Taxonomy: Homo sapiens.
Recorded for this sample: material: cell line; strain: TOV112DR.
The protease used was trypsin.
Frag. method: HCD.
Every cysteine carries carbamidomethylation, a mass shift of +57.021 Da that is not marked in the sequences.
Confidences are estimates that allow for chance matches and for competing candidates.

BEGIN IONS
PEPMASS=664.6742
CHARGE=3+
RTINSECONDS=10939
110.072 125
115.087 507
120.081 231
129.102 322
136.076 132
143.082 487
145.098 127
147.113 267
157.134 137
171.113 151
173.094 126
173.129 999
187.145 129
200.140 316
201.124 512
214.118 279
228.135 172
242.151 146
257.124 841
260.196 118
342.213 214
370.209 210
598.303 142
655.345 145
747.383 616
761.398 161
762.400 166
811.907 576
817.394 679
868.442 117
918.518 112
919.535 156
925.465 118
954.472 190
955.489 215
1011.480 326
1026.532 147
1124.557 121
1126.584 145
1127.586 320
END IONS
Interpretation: [+43.0058]-VNIEGGAIALGHPLGASGCR (fairly high)
Modified residues: carbamylation on the N-terminus
Molecular formula: C83H138N28O27S
Error: +0.0 ppm
Intensity explained: 55%
Bond coverage: 9 of 19
Protein's organism: Homo sapiens
Residues whose order the peaks leave open: G5-I8, P13-R20
Annotated peaks: 110.072 (imm(H)) | 115.087 (a1) | 143.082 (b1) | 171.113 (internal LG) | 200.140 (internal NI-CO) | 228.135 (internal NI) | 242.151 (internal GAI) | 257.124 (b2) | 342.213 (a3) | 370.209 (b3) | 598.303 (y12++) | 747.383 (y16++) | 811.907 (y17++) | 817.394 (y8) | 868.442 (b9) | 925.465 (y19++) | 954.472 (y9) | 1011.480 (y10) | 1124.557 (y11)